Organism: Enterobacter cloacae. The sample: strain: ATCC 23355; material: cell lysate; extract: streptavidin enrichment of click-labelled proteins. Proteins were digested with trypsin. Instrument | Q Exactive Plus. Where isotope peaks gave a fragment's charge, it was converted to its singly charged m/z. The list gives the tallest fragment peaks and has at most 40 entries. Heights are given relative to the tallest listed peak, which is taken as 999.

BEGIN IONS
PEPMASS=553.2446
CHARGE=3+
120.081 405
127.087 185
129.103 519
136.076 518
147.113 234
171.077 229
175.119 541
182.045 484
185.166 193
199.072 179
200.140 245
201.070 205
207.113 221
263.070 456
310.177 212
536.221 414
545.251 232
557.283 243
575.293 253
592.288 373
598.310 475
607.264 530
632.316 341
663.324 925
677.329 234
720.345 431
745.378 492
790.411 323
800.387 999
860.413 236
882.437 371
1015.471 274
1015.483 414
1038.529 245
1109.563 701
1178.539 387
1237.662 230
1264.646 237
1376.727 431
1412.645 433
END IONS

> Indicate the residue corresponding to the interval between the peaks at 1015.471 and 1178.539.
Measured gap 163.068 versus residue mass 163.063: a match to tyrosine (Y).

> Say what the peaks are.
175.119 y1+ +R, 592.288 y5+, 663.324 y6+ +A, 800.387 y7+ +H, 1015.471 y9+ +SQ, 1178.539 y10+ +Y, 1412.645 y12+ +SF, 120.081 F immonium, 136.076 Y immonium

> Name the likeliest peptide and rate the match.
MNSFYSQHAGC[+57.0215]TVR
Confidence in the match: firm, 99%

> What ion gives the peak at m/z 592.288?
The signal at m/z 592.288 is annotated y5+: the last 5 residues (GCTVR), charge 1+.

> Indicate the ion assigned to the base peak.
m/z 800.387, ion y7+, the last 7 residues (HAGCTVR), charge 1+.